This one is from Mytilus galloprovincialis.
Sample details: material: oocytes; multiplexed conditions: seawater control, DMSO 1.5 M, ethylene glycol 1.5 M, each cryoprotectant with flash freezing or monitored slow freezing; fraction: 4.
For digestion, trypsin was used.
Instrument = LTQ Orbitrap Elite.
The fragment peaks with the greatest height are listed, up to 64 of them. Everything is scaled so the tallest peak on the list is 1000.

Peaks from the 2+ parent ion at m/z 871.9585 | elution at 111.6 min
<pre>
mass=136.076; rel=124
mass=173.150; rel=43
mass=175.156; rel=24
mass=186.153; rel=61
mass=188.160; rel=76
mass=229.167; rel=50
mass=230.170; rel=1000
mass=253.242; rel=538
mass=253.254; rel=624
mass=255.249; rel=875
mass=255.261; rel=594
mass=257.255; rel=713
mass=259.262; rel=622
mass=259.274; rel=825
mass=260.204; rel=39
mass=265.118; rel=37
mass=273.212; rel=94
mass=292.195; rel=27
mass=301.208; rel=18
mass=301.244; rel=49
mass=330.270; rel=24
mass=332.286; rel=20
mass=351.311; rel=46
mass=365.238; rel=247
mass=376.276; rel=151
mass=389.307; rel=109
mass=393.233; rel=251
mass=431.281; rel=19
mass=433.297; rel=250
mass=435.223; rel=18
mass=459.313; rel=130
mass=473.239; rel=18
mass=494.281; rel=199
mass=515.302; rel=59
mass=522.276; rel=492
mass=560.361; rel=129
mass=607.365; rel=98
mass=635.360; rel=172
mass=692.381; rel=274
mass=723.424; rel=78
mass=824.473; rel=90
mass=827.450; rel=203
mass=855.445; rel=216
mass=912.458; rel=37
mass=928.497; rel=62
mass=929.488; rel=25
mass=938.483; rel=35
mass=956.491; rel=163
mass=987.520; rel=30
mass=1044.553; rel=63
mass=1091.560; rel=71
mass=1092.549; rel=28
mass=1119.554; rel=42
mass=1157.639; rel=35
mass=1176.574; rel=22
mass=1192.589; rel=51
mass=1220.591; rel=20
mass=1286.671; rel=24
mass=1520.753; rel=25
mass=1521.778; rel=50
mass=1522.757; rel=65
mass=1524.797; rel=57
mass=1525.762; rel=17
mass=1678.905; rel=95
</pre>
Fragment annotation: y1 +K[+229.1629] 376.276 | b1 +[+229.1629]-Y 393.233 | b2 +E 522.276 | b3 +L 635.360 | b4 +G 692.381 | b5 +Y 855.445 | b6 +T 956.491 | b7 +Y 1119.554 | y2-CH4SO 459.313 | y3-CH4SO 560.361 | y4-CH4SO 723.424 | y5-CH4SO 824.473 | y7-CH4SO 1044.553 | y8-CH4SO 1157.639 | b6-H2O 938.483 | a1 365.238 | a2 494.281 | a3 607.365 | a5 827.450 | a6 928.497 | a7 1091.560 | int. LGYT 435.223 | Imm-Y 136.076 | whole tag 230.170
Peptide: [+229.1629]-YELGYTYTM[+15.9949]K[+229.1629]
How sure: very strong, 99%
Chemical formula: C75[13C]8H125N13[15N]2O23S | Calculated mass: 1741.9003 Da | Explained intensity: 40% | Backbone bonds with an ion: 8 of 9 | From protein: Vitellogenin (MGAL_10B083961, A0A8B6F3S5) | Species: Mytilus galloprovincialis